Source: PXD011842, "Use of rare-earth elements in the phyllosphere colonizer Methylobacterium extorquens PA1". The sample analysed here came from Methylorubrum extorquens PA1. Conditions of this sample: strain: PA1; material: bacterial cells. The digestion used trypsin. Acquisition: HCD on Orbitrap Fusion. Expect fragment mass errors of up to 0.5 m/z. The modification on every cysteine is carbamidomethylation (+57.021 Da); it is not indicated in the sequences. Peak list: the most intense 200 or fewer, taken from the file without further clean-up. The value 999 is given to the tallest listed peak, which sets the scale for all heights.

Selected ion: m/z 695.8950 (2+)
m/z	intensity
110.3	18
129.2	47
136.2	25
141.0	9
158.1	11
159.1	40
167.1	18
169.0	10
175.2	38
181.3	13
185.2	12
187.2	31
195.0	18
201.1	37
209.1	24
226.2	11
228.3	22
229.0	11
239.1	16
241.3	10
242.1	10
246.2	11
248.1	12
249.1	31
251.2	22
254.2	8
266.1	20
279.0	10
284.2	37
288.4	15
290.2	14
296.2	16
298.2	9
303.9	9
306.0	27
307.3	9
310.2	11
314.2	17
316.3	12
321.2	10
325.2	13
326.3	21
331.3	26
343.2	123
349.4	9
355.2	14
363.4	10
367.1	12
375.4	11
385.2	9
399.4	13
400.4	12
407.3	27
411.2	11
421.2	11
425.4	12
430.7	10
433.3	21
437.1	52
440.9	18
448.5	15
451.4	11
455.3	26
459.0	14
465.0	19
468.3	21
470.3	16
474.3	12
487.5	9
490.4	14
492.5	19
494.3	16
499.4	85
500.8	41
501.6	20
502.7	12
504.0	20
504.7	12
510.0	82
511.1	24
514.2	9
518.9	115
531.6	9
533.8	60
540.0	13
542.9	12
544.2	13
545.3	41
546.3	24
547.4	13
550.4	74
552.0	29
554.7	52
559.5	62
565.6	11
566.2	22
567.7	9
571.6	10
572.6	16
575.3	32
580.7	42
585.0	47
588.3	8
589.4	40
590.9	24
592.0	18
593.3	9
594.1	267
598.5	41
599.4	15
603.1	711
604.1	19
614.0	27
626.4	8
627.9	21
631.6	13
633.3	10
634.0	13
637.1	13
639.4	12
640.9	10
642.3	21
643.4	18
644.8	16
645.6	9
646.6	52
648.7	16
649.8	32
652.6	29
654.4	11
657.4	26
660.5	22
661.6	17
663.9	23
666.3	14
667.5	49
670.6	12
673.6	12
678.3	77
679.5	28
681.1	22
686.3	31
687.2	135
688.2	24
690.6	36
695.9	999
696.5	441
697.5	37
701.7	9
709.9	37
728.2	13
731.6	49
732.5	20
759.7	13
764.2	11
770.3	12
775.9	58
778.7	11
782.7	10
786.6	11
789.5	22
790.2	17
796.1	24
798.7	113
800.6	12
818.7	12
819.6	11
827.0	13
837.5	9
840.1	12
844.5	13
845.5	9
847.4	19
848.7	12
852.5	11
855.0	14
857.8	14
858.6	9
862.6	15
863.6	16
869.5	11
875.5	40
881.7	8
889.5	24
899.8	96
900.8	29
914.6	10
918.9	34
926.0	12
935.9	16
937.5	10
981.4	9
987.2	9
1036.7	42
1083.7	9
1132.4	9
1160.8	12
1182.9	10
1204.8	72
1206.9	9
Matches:
1) SVPAHTTVVGVPAR - 99%
PTMs: none; Formula: C61H103N19O18; Monoisotopic mass: 1389.7728 Da; Matched intensity: 30%; Bond coverage: 9 of 13; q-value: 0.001; Neutral mass: 1389.775 Da
Marked peaks:
ion	m/z
y1	175.2
y3	343.2
y5	499.4
y6	598.5
y8	798.7
y9	899.8
y10	1036.7
y10²⁺	518.9
y12	1204.8
y12²⁺	603.1
b2	187.2
b3	284.2
b5	492.5
y2-H2O	228.3
y3-NH3	326.3
y10-H2O²⁺	510.0
y12-H2O²⁺	594.1
parent-H2O²⁺	687.2
imm. H	110.3
y6 M+1	599.4
y9 M+1	900.8